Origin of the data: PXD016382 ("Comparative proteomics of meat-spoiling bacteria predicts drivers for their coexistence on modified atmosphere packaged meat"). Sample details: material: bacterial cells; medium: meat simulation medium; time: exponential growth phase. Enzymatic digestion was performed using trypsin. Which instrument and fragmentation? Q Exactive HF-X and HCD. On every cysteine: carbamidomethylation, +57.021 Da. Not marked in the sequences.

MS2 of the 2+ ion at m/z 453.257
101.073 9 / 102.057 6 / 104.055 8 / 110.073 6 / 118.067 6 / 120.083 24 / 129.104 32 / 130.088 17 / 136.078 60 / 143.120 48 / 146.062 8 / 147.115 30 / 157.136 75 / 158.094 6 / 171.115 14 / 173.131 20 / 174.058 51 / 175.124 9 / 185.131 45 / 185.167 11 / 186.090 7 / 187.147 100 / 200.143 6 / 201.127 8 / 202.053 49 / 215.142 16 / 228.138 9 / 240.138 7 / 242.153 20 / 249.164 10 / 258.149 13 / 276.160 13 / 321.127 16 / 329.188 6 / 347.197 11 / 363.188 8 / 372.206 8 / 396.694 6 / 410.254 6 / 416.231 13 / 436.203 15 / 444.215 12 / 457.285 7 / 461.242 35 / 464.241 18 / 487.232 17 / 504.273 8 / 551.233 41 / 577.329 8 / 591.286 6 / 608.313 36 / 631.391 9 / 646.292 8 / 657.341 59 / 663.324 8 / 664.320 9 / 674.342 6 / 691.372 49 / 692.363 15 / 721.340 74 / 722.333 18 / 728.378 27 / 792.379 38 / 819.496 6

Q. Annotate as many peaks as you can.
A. y1 +K at 147.115; y2 +E at 276.160; y4 +TS at 464.241; y5 +I at 577.329; y6 +N at 691.372; b2 +TL at 215.142; b3 +N at 329.188; y1-H2O at 129.104; y1-NH3 at 130.088; y2-H2O at 258.149; y6-NH3 at 674.342; a2 at 187.147; E immonium at 102.057

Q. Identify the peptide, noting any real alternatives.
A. TLNITSEK
Certainty: 0.99